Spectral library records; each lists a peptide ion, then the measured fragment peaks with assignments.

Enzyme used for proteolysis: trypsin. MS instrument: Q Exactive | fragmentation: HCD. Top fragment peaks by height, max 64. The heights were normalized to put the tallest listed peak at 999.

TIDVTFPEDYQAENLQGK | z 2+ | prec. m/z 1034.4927
101.071 68 immonium Q
120.080 144 immonium F
129.102 96 y1-H2O
136.076 54 immonium Y
147.113 64 y1
159.091 41
183.113 43 VT-H2O internal
185.091 59
187.107 281 y2-NH3
187.143 820 a2
197.128 43 b2-H2O
199.108 46 PE-CO internal
201.123 90 VT internal
204.134 216 y2
215.103 158 DV internal
215.138 485 b2
221.128 114 TF-CO internal
227.103 67 PE internal
229.118 85 ID internal
231.111 120 TF-H2O internal
249.123 133 TF internal
294.145 48
298.138 370 DVT-H2O internal
312.155 98 b3-H2O
314.181 50 y3-H2O
315.164 107 y3-NH3
316.149 240 DVT internal
330.164 999 b3
332.156 147
332.192 116 y3
342.129 165 PED internal
344.197 54
346.117 48
381.176 71
399.186 67
401.238 141 a4
411.222 90 b4-H2O
413.205 65
427.233 45
429.232 104 b4
431.213 56
432.215 59
494.263 116
512.269 123 b5-H2O
528.246 69
530.281 62 b5
542.262 67
546.252 101
559.316 126 y5
560.265 84
588.294 49
614.314 43
633.246 68 PEDYQ internal
641.326 79
659.337 65 b6-H2O
677.351 48 b6
688.354 73 y6
696.324 142 y12²⁺
759.394 89 y7
887.448 55 y8
1050.511 57 y9
1060.446 58
1391.632 281 y12
1538.697 42 y13
P(correct): 99%